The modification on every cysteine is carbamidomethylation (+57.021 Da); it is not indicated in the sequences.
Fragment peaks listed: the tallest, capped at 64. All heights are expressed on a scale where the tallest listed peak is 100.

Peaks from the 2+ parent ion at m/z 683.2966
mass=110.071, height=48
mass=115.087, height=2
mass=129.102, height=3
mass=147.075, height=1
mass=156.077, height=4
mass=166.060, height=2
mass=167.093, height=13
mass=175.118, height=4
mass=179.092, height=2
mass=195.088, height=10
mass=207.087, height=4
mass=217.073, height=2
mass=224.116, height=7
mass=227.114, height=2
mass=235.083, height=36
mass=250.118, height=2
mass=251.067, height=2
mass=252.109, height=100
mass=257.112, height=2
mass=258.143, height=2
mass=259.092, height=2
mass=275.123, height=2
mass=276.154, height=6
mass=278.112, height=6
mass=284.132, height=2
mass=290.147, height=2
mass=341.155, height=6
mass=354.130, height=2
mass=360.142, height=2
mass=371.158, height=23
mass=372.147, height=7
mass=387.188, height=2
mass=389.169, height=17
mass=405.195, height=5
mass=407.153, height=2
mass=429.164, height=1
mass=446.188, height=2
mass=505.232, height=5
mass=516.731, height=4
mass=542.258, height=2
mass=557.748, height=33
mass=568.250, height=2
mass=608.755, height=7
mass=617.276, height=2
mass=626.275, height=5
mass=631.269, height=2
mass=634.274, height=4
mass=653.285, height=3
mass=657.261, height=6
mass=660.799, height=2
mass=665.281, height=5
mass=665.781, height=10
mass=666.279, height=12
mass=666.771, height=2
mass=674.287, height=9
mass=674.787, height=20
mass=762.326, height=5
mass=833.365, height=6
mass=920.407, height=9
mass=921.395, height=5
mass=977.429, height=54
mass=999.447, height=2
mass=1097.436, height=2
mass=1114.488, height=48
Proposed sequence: NHHGSAQEQSRD, probability 99%
Precursor mass error: -2.3 ppm | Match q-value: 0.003 | From protein: Filaggrin (FLG, P20930) | Protein's organism: Homo sapiens | Observed mass: 1364.579 Da | Specificity: one end was not made by the enzyme | Order not fixed by the main ion series: A6-Q7, Q9-S10, R11-D12
Labelled peaks: 110.071 [imm. H], 167.093 [internal HG-CO], 195.088 [internal HG], 224.116 [a2], 235.083 [b2-NH3], 252.109 [b2], 275.123 [internal HH], 290.147 [y2], 371.158 [b3-H2O], 372.147 [b3-NH3], 389.169 [b3], 429.164 [b4-NH3], 446.188 [b4], 505.232 [y4], 557.748 [y10++], 617.276 [y11-H2O++], 626.275 [y11++], 634.274 [y5], 674.287 [p-H2O++], 674.787 [p-NH3++], 833.365 [y7], 920.407 [y8], 977.429 [y9], 1114.488 [y10]

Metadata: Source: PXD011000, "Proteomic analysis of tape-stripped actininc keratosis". The biological source of the sample is Homo sapiens. Sample conditions: material: skin stratum corneum (tape strip); clinical group: actinic keratosis lesion. Cleaved with trypsin. Instrument: Q Exactive; fragmentation: HCD.